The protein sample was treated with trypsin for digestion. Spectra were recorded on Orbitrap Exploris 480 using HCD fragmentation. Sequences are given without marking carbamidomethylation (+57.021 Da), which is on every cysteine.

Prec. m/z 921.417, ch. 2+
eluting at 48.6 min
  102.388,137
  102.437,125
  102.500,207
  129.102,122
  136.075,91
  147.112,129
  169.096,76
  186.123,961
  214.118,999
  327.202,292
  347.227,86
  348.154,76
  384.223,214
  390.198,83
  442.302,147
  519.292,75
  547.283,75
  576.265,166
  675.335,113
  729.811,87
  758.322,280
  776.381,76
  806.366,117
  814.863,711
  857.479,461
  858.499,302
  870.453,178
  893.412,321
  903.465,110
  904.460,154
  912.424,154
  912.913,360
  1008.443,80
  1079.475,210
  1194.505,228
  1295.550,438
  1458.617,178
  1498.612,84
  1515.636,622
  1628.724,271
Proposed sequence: NVLGYTDADSREMNEK
Est. probability: 0.99
Could also be: -
Mods: none; Chemical formula: C75H120N22O30S; Theoretical neutral mass: 1840.8261 Da; From protein: CTP synthase (pyrG, A0A6N2SFB1); Residues: 397-412; Order not shown by the fragments: N1-V2, S10-M13, N14-E15
Ion assignments: 214.118 [b2] | 186.123 [a2] | 814.863 [y14^2] | 1515.636 [y13] | 1295.550 [y11] | 912.913 [parent-NH3^2] | 893.412 [y7] | 327.202 [b3] | 758.322 [y13^2] | 1628.724 [y14] | 1194.505 [y10] | 384.223 [b4] | 1079.475 [y9] | 1458.617 [y12] | 147.112 [y1] | 129.102 [y1-H2O] | 136.075 [immonium Y] | 729.811 [y12^2] | 1498.612 [y13-NH3] | 390.198 [y3] | 1008.443 [y8] | 547.283 [b5] | 519.292 [a5]